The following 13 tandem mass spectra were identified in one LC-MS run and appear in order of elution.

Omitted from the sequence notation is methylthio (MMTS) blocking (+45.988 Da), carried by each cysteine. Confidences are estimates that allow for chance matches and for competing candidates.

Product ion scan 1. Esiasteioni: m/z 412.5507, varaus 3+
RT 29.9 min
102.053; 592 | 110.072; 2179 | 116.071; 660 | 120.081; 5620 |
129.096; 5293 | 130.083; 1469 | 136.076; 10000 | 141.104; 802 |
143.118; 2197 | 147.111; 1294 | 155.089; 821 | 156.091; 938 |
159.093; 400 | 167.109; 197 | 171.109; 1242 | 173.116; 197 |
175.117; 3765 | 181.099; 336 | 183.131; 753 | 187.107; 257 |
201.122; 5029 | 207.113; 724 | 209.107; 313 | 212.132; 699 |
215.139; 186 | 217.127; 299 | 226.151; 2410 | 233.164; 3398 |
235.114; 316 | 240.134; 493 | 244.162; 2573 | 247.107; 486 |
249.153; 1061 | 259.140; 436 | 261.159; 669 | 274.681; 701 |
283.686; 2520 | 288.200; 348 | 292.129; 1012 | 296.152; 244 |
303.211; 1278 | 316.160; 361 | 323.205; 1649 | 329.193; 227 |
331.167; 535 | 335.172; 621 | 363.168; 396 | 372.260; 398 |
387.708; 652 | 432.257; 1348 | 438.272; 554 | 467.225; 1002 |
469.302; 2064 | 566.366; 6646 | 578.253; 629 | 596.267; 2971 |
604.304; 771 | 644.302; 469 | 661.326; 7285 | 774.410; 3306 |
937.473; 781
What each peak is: 136.076 -> Y immonium, 661.326 -> y(6), 175.117 -> y(1), 774.410 -> y(7), 143.118 -> a(2), 432.257 -> y(3), 303.211 -> y(2), 292.129 -> int GAY, 937.473 -> y(8), 604.304 -> y(5), 387.708 -> y(7)(2+), 331.167 -> y(6)(2+), 644.302 -> y(6)-NH3, 363.168 -> int AGAY
Match: VAGAYLGGDEKR
Estimated confidence: firm, 99%

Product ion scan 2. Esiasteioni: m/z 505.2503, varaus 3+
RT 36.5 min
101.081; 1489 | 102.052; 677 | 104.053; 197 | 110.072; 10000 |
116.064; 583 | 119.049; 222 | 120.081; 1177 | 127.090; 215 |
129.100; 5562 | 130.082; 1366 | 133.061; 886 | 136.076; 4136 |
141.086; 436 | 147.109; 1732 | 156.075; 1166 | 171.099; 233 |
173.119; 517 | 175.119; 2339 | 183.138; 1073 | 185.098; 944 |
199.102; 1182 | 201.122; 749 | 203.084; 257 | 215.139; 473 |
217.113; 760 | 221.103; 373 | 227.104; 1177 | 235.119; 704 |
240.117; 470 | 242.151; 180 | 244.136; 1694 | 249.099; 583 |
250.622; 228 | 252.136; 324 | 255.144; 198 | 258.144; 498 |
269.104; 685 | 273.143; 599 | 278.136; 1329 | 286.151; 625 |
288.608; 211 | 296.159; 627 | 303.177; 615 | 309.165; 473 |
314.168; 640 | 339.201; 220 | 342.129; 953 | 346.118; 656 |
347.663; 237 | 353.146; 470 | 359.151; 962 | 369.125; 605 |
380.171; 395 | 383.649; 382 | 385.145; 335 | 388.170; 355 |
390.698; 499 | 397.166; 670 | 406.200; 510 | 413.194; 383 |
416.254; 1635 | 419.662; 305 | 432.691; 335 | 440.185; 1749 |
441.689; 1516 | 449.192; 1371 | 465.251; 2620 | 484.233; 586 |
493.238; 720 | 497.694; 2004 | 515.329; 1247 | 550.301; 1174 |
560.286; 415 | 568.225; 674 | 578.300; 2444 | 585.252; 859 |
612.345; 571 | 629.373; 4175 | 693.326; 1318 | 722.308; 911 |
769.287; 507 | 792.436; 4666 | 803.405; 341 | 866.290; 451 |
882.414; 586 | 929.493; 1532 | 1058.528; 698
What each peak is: 110.072 -> H immonium, 792.436 -> y(6), 629.373 -> y(5), 136.076 -> Y immonium, 465.251 -> y(7)(2+), 578.300 -> y(9)(2+), 175.119 -> y(1), 929.493 -> y(7), 693.326 -> y(11)(2+), 515.329 -> y(4), 227.104 -> b(2)-NH3, 359.151 -> b(3), 342.129 -> b(3)-NH3, 722.308 -> b(6), 585.252 -> b(5), 1058.528 -> y(8), 568.225 -> b(5)-NH3, 286.151 -> y(2)-NH3, 303.177 -> y(2), 612.345 -> y(5)-NH3, 353.146 -> b(6)-NH3(2+), 242.151 -> int IQ
Match: KDDPEHYNVIQR
Estimated confidence: firm, 99%

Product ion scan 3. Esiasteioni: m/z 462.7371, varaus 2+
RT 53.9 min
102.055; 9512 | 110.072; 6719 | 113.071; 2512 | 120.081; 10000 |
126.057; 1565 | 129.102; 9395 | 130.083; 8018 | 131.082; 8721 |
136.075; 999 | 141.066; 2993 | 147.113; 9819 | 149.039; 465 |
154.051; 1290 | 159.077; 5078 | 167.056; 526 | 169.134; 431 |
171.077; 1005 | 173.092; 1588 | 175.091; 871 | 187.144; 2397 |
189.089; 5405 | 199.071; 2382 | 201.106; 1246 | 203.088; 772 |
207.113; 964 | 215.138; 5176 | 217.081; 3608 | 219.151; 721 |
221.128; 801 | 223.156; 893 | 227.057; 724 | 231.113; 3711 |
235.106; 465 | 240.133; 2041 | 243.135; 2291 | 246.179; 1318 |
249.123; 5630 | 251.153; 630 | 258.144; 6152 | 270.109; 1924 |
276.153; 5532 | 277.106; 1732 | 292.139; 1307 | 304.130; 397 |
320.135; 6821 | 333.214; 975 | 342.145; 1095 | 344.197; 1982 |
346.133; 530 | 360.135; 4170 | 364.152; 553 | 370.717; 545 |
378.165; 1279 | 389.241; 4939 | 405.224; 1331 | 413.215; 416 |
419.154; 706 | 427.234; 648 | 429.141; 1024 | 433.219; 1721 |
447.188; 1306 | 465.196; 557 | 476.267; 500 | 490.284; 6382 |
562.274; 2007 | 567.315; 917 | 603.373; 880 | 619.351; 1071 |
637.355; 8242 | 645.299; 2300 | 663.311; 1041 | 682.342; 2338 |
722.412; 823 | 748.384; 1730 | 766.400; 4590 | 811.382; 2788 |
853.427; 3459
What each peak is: 120.081 -> F immonium, 147.113 -> y(1), 102.055 -> E immonium, 129.102 -> y(1)-H2O, 131.082 -> a(2), 637.355 -> y(5), 490.284 -> y(4), 258.144 -> y(2)-H2O, 276.153 -> y(2), 159.077 -> b(2), 389.241 -> y(3), 766.400 -> y(6), 853.427 -> y(7), 141.066 -> b(2)-H2O, 270.109 -> b(3)-H2O, 748.384 -> y(6)-H2O, 378.165 -> int EFT, 619.351 -> y(5)-H2O, 465.196 -> int SEFT, 364.152 -> int SEF
Match: ASEFTLEK
Estimated confidence: firm, 99%
Probably co-isolated: IEDSFSVK, charge 2, m/z 462.74; its peaks: 243.135 -> b(2), 246.179 -> y(2), 333.214 -> y(3), 567.315 -> y(5), 682.342 -> y(6), 811.382 -> y(7)

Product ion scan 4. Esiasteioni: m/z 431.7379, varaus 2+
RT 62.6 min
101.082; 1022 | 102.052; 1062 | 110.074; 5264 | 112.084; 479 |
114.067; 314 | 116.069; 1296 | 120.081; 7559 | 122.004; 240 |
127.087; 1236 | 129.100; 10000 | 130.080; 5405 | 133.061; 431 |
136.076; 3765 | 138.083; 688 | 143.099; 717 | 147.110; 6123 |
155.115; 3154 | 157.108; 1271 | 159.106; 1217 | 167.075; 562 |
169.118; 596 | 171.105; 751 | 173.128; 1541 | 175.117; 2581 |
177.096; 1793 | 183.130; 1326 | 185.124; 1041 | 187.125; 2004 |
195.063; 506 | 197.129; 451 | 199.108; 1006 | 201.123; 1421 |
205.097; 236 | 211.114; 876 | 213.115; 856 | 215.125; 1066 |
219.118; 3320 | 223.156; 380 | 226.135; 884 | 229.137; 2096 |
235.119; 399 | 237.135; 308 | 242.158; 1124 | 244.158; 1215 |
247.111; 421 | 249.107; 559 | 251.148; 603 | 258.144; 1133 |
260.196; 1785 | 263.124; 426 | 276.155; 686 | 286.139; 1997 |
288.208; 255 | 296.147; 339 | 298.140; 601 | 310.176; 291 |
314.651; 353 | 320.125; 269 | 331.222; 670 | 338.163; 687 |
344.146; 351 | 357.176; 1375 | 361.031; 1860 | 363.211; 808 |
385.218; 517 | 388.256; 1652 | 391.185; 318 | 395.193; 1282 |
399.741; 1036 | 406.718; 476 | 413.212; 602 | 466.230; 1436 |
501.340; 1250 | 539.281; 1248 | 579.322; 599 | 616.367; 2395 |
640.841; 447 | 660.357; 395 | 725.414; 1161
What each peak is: 147.110 -> y(1), 219.118 -> a(2), 616.367 -> y(6), 260.196 -> y(2), 388.256 -> y(4), 501.340 -> y(5), 539.281 -> b(6)-CH4SO, 399.741 -> precursor-CH4SO(2+), 298.140 -> b(3)-CH4SO, 247.111 -> b(2)
Match: M(ox)VDLGALK
Estimated confidence: firm, 98%

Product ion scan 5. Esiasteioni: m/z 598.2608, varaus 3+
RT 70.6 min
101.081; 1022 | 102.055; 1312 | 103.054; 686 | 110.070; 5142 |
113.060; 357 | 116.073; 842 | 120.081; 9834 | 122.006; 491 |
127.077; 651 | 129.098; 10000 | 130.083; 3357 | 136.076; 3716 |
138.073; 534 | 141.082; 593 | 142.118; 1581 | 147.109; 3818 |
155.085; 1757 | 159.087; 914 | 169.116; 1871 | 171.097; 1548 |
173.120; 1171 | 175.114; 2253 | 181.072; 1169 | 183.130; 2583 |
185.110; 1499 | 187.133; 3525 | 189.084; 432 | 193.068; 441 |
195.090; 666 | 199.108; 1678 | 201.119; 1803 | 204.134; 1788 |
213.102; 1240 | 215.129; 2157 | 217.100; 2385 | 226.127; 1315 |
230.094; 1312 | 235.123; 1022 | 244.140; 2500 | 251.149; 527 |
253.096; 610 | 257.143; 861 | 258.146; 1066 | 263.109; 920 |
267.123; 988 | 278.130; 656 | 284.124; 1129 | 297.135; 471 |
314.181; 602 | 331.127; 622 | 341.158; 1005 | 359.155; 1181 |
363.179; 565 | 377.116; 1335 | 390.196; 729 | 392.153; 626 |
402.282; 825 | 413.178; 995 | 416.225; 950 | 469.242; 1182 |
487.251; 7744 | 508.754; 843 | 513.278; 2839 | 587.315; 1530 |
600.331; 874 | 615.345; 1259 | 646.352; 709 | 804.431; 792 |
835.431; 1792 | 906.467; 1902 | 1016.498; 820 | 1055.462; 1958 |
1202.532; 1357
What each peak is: 120.081 -> F immonium, 487.251 -> y(5), 136.076 -> Y immonium, 1055.462 -> y(10), 906.467 -> y(9), 835.431 -> y(8), 204.134 -> y(2), 1202.532 -> y(11), 102.055 -> E immonium, 615.345 -> y(6), 469.242 -> y(5)-H2O, 284.124 -> int PGE, 235.123 -> y(5)-H2O(2+), 390.196 -> y(4), 331.127 -> int TDN
Match: ITDNM(ox)FCAGYKPGEGK
Estimated confidence: firm, 99%

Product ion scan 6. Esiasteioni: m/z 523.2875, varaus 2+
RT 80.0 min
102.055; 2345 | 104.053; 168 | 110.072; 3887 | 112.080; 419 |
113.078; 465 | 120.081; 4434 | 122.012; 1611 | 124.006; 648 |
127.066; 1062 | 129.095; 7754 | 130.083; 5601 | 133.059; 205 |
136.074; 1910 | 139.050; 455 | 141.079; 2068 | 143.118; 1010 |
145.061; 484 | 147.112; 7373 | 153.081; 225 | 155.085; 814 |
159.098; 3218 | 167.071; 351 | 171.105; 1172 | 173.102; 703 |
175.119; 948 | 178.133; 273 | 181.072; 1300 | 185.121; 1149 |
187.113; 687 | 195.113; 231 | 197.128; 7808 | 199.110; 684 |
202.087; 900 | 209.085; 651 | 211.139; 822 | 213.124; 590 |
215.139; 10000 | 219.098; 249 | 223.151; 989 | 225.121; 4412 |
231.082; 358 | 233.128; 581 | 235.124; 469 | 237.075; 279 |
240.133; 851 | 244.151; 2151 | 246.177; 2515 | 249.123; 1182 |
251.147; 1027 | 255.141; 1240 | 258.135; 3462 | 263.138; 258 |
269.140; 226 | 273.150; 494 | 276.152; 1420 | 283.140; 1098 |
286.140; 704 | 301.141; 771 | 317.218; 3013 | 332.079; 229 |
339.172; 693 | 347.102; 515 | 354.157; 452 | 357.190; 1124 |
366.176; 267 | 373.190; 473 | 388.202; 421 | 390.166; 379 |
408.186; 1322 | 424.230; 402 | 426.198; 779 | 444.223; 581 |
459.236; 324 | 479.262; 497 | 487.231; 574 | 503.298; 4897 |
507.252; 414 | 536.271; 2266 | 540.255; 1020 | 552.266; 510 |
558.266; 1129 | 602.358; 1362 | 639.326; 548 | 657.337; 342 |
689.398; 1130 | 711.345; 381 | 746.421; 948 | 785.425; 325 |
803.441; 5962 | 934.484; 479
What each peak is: 215.139 -> a(2), 147.112 -> y(1), 803.441 -> y(8), 503.298 -> y(4), 225.121 -> b(2)-H2O, 317.218 -> y(3), 246.177 -> y(2), 102.055 -> a(1), 602.358 -> y(5), 689.398 -> y(6), 357.190 -> int VWA, 746.421 -> y(7), 426.198 -> b(5)-H2O, 444.223 -> int SVWA, 373.190 -> int SVW, 711.345 -> b(7)-H2O, 785.425 -> y(8)-H2O
Match: ELGGSVWAVK
Estimated confidence: firm, 99%

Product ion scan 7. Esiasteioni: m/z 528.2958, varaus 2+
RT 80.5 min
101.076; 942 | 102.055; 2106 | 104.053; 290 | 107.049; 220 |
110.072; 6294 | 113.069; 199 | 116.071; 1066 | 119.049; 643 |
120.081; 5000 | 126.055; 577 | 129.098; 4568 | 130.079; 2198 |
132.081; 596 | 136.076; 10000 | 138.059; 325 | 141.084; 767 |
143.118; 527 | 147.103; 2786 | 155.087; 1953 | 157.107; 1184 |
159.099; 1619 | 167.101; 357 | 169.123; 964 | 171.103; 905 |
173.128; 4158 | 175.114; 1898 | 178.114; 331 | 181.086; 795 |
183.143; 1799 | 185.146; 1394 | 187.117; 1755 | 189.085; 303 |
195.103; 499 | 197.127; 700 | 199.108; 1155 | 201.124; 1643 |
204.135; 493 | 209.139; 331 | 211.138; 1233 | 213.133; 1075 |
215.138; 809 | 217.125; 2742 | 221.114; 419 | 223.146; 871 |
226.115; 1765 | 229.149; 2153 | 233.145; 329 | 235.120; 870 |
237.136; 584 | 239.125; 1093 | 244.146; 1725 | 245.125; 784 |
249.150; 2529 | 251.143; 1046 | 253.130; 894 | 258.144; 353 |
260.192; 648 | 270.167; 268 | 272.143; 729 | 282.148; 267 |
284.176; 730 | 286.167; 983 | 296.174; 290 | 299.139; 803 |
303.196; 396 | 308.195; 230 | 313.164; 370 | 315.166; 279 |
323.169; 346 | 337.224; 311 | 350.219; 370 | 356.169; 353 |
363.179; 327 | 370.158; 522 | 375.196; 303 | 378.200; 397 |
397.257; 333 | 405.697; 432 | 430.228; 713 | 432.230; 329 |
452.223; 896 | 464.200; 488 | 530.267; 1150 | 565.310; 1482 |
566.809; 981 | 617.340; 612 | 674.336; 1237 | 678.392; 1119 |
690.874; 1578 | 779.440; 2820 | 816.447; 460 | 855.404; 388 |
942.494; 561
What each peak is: 136.076 -> Y immonium, 779.440 -> y(6), 565.310 -> y(4), 157.107 -> y(1)-H2O, 678.392 -> y(5), 452.223 -> y(3), 942.494 -> y(7), 378.200 -> b(3)
Match: LYTLIYNR
Estimated confidence: firm, 98%

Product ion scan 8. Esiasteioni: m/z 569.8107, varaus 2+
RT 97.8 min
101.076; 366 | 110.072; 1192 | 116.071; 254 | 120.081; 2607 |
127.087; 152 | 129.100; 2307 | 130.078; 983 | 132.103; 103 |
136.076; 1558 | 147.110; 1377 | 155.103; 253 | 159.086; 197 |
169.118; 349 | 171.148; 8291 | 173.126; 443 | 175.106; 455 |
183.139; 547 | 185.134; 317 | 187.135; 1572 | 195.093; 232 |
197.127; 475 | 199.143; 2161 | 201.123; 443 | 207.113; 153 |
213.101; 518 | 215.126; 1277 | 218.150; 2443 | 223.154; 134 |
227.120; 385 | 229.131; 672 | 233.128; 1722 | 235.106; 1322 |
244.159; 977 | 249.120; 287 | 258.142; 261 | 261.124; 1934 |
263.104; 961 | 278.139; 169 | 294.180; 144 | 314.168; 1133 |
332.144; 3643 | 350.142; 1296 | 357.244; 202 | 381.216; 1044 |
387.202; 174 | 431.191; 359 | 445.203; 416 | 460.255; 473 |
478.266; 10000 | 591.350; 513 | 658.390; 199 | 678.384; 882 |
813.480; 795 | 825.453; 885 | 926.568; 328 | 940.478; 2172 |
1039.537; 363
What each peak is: 478.266 -> y(4), 171.148 -> a(2), 120.081 -> F immonium, 218.150 -> y(2), 940.478 -> y(8), 199.143 -> b(2), 261.124 -> int PY, 233.128 -> int PY-CO, 136.076 -> Y immonium, 147.110 -> y(1), 235.106 -> int FS, 314.168 -> b(3), 381.216 -> y(3), 263.104 -> int DF, 825.453 -> y(7), 678.384 -> y(6), 591.350 -> y(5), 460.255 -> y(4)-H2O, 201.123 -> y(2)-NH3, 1039.537 -> y(9), 207.113 -> int FS-CO
Match: VVDFSIPYAK
Estimated confidence: firm, 99%

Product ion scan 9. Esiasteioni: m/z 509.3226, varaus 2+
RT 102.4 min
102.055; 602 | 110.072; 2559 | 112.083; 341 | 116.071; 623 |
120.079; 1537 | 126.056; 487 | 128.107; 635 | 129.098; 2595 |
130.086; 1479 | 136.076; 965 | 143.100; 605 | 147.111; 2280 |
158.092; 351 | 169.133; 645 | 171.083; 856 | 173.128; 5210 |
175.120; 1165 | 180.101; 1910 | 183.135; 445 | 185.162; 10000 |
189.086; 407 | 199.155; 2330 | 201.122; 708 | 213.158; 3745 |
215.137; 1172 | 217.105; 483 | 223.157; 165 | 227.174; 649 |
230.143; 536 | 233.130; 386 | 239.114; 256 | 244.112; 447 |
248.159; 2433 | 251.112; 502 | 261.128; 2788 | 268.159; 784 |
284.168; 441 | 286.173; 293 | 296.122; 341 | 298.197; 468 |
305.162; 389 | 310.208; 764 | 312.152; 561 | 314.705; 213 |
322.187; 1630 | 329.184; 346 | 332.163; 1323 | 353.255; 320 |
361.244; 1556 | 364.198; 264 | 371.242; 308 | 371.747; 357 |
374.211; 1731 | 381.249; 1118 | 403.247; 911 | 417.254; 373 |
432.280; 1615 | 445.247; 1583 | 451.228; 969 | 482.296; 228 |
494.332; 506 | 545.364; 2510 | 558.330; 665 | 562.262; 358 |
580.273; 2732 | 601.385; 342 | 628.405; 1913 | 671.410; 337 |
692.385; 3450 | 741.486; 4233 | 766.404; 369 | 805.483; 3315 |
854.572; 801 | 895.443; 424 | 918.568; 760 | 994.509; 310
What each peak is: 185.162 -> a(2), 741.486 -> y(7)-CH4SO, 213.158 -> b(2), 805.483 -> y(7), 545.364 -> y(5), 248.159 -> y(2), 147.111 -> y(1), 628.405 -> y(6)-CH4SO, 374.211 -> int LLM(ox), 432.280 -> y(4), 445.247 -> int LM(ox)LA, 361.244 -> y(3), 130.086 -> y(1)-NH3, 332.163 -> int M(ox)LA, 403.247 -> y(7)(2+), 854.572 -> y(8)-CH4SO, 918.568 -> y(8), 286.173 -> int ALT
Match: VLLM(ox)LALTK
Estimated confidence: firm, 99%

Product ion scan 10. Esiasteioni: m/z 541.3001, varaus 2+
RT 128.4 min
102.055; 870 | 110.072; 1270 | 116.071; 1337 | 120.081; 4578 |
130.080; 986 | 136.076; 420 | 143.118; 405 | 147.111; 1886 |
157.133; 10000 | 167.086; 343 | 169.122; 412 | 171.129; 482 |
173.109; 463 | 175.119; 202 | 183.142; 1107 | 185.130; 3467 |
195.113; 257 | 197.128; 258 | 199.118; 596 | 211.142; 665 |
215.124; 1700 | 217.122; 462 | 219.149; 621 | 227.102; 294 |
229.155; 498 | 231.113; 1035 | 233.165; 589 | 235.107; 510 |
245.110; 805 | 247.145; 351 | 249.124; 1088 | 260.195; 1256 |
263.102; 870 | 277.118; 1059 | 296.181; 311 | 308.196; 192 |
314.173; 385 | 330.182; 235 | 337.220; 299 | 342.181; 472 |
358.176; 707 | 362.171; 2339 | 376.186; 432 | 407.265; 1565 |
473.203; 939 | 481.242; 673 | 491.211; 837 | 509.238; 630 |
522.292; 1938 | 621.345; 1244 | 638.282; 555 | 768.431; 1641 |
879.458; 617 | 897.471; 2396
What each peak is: 157.133 -> a(2), 120.081 -> F immonium, 185.130 -> b(2), 897.471 -> y(7), 362.171 -> int FVD, 522.292 -> y(4), 147.111 -> y(1), 768.431 -> y(6), 407.265 -> y(3), 260.195 -> y(2), 249.124 -> int EF-CO, 277.118 -> int EF, 102.055 -> E immonium, 263.102 -> int DF, 491.211 -> int EFVD, 358.176 -> int EFV-H2O, 509.238 -> int FVDF, 219.149 -> int FV-CO, 879.458 -> y(7)-H2O, 235.107 -> int DF-CO, 376.186 -> int EFV, 314.173 -> b(3), 247.145 -> int FV
Match: ALEFVDFIK
Estimated confidence: firm, 99%

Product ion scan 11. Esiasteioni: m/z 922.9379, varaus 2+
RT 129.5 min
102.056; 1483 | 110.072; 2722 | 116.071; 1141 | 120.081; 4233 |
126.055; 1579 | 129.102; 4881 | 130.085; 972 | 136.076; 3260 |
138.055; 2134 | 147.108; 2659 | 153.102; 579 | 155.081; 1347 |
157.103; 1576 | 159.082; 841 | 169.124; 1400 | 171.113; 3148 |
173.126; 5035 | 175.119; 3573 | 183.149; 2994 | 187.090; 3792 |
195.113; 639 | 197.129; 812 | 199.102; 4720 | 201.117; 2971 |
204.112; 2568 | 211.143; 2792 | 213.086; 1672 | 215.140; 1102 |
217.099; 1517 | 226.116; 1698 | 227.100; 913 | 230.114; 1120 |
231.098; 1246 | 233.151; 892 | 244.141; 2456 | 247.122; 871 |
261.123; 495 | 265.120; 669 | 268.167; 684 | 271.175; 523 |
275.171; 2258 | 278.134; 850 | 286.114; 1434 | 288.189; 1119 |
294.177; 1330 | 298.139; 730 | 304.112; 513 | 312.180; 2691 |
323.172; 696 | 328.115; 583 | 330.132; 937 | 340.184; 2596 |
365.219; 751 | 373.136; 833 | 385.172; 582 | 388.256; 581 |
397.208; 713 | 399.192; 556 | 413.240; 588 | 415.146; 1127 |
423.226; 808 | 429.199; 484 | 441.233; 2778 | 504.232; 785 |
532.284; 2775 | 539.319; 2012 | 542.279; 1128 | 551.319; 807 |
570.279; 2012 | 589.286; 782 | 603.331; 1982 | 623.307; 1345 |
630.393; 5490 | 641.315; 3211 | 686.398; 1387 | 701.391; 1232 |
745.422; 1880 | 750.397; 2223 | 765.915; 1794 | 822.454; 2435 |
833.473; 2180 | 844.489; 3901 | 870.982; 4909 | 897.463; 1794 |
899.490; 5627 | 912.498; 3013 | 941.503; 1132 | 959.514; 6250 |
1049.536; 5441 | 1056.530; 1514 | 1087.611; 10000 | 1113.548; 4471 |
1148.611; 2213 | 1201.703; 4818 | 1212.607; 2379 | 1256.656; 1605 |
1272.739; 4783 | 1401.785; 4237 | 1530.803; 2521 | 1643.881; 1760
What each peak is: 1049.536 -> y(9)-CH4SO, 173.126 -> a(2), 1113.548 -> y(9), 120.081 -> F immonium, 175.119 -> y(1), 532.284 -> y(4), 1212.607 -> y(10), 750.397 -> y(6), 1148.611 -> y(10)-CH4SO, 603.331 -> y(5), 897.463 -> y(7), 102.056 -> E immonium, 686.398 -> y(6)-CH4SO, 504.232 -> b(5), 385.172 -> b(4)-H2O, 271.175 -> y(2)-NH3
Match: SISDTEVSEFFAPM(ox)LR
Estimated confidence: good, 90%

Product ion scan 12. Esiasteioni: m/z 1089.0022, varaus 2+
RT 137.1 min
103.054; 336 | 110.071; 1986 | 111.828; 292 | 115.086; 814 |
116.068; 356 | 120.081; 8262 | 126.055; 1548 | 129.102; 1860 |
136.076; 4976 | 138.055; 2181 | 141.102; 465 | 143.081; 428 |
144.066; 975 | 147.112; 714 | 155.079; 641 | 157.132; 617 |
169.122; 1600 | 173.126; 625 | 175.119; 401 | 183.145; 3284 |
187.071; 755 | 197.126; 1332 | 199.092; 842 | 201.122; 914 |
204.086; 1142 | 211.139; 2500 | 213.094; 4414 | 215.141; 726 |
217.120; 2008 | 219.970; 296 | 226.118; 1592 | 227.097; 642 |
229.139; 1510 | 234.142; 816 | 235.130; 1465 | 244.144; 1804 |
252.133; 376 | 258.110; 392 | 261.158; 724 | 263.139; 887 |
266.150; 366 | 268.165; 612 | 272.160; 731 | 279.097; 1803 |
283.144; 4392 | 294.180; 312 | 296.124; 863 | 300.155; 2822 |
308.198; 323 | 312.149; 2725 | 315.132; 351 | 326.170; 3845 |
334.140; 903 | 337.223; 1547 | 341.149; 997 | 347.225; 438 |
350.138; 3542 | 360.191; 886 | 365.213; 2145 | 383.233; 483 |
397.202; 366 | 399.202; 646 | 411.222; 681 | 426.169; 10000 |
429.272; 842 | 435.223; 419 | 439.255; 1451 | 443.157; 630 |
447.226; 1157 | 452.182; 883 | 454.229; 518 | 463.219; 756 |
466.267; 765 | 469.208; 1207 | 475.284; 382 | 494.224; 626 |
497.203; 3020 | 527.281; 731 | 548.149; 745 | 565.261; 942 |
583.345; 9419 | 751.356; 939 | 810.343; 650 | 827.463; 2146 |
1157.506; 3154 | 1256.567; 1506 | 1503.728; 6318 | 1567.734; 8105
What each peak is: 426.169 -> b(3), 120.081 -> F immonium, 1567.734 -> y(13), 1503.728 -> y(13)-CH4SO, 136.076 -> Y immonium, 283.144 -> a(2), 326.170 -> int LPD, 1157.506 -> y(9), 497.203 -> b(4), 300.155 -> int DAL, 217.120 -> y(2)-NH3, 129.102 -> y(1)-H2O, 1256.567 -> y(10), 469.208 -> a(4), 751.356 -> y(6), 234.142 -> y(2), 463.219 -> int YDAL, 147.112 -> y(1), 411.222 -> int PDVV, 347.225 -> y(3), 397.202 -> int DALP
Match: FYDALPDVVNEYM(ox)QEISK
Estimated confidence: good, 90%

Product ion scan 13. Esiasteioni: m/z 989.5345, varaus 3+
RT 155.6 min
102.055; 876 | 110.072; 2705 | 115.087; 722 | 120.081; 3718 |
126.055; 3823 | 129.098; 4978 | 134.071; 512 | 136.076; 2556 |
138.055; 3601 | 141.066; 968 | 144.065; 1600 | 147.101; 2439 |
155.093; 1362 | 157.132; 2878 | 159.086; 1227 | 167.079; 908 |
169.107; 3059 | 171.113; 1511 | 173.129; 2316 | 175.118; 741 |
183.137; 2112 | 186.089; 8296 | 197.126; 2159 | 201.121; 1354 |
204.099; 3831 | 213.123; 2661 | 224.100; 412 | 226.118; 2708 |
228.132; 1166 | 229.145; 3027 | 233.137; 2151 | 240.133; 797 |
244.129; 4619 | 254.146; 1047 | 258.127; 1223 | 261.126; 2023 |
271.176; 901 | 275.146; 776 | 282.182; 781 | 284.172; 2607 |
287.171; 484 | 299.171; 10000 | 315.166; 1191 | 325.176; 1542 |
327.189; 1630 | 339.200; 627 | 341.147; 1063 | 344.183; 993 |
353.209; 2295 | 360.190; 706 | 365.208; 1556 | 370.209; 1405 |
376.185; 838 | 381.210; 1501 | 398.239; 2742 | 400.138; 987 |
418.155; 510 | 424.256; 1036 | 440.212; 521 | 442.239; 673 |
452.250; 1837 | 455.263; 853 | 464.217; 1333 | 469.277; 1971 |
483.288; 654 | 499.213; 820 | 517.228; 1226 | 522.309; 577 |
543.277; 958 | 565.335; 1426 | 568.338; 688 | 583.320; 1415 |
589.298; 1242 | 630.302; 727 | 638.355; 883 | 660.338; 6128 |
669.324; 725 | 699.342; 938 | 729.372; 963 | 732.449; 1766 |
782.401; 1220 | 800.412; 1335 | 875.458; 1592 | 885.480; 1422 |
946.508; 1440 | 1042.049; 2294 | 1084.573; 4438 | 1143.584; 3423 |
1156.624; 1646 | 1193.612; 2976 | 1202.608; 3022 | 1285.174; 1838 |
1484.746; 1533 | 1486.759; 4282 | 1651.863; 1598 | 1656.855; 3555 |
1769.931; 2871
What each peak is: 299.171 -> b(3), 186.089 -> b(2), 660.338 -> y(6), 1486.759 -> y(15), 1656.855 -> y(17), 1143.584 -> y(24)(2+), 1202.608 -> y(12), 1769.931 -> y(18), 398.239 -> b(4), 469.277 -> b(5), 1285.174 -> y(27)(2+), 452.250 -> b(5)-NH3, 875.458 -> y(8), 381.210 -> b(4)-NH3, 946.508 -> y(9), 565.335 -> b(6)-NH3, 885.480 -> y(18)(2+), 370.209 -> int IGAQ, 464.217 -> y(4), 315.166 -> y(3)-H2O, 228.132 -> int GLG, 271.176 -> a(3), 102.055 -> E immonium, 287.171 -> int ASK, 224.100 -> y(4)-NH3(2+)
Match: ANLVAIVSDGSAVLGLGNIGAQASKPVMEGK
Estimated confidence: good, 90%

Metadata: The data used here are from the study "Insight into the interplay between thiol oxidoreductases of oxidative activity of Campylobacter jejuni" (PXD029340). Sample: Campylobacter jejuni subsp. jejuni 81116. Experimental condition: strain: 81116; genome: CP000814; material: cells; extract: periplasmic proteins (osmotic shock, TCA precipitation); medium: BHI with 5% fetal bovine serum; time: 16-18 h; setting: microaerobic, 37 °C. Digestion enzyme: trypsin. Instrument | Q Exactive.